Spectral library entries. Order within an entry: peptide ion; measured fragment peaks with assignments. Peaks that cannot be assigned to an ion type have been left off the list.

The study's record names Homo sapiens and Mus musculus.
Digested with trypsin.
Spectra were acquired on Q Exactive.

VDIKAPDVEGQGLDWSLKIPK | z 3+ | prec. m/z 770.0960
[159.092 17] <immonium W>;
[187.107 9] <a_2>;
[215.103 18] <b_2>;
[226.155 17] <y_2-H2O>;
[244.166 100] <y_2>;
[328.188 8] <b_3>;
[357.251 12] <y_3>;
[436.273 6] <y_7^2>;
[441.200 6] <int. PDVE>;
[456.283 6] <b_4>;
[485.279 6] <y_8-NH3^2>;
[509.309 9] <b_5-H2O>;
[527.319 26] <b_5>;
[578.842 5] <y_10^2>;
[579.341 6] <y_10^2 13C>;
[605.317 8] <b_12^2>;
[685.468 8] <y_6>;
[739.400 11] <b_7>;
[764.412 11] <precursor-NH3^3>;
[838.475 16] <b_8>;
[871.548 13] <y_7>;
[891.484 16] <y_16^2>;
[926.995 12] <y_17^2>;
[967.517 7] <b_9>;
[968.525 8] <b_9 13C>;
[986.568 17] <y_8>;
[1024.549 10] <b_10>;
[1156.671 13] <y_10>;
[1157.681 17] <y_10 13C>
Assignment confidence: 90%